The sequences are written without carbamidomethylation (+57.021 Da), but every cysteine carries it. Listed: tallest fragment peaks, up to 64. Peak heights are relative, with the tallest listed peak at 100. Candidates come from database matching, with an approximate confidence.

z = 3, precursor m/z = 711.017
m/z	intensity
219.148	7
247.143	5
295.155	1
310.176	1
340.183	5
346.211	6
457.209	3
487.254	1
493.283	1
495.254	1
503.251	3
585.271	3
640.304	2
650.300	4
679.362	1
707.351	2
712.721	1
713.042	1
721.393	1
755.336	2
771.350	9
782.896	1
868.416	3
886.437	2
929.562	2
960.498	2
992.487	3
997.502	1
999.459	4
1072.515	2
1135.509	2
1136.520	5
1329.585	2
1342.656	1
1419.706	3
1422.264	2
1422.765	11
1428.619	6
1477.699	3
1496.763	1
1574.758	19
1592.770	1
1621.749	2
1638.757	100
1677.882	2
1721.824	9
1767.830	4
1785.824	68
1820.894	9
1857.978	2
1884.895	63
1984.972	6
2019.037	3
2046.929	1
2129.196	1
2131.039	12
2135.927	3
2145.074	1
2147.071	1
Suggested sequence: FVVFPIEYHDIWQM(ox)YK
Reliability: 99%
Modified residues: oxidation on M14
Elemental formula: C105H143N21O25S
Matched intensity: 84%
Backbone bonds with an ion: 12 of 15
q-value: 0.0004
Organism: Mus musculus
Marked peaks: 310.176 is y2 +YK; 457.209 is y3 +M(ox); 585.271 is y4 +Q; 771.350 is y5 +W; 999.459 is y7 +DI; 1136.520 is y8 +H; 650.300 is y9++ +Y; 1428.619 is y10 +E; 1638.757 is y12 +PI; 1785.824 is y13 +F; 1884.895 is y14 +V; 992.487 is y15++ +V; 247.143 is b2 +FV; 346.211 is b3 +V; 493.283 is b4 +F; 707.351 is y5-CH4SO; 1072.515 is y8-CH4SO; 1477.699 is y11-CH4SO; 1574.758 is y12-CH4SO; 1621.749 is y12-NH3; 1721.824 is y13-CH4SO; 1767.830 is y13-H2O; 1820.894 is y14-CH4SO; 219.148 is a2; 2131.039 is precursor; 487.254 is int FPIE; 503.251 is int PIEY; 640.304 is int PIEYH; 755.336 is int PIEYHD

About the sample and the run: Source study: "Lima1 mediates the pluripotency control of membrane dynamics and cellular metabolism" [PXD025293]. Taxonomy: Mus musculus. Proximity-biotinylated lysates (1 mg) digested with LysC/trypsin; biotinylated peptides enriched with anti-biotin antibody beads; C18 Stage tips; nanoElute C18 90 min gradient; timsTOF Pro positive mode PASEF. Recorded for this sample: treatment: proximity-dependent biotinylation of Lima1 interactors; extract: anti-biotin antibody enrichment of biotinylated peptides. The digest was prepared with trypsin. Data acquired on timsTOF Pro. The software merged each recognised isotope cluster into one peak at charge 1.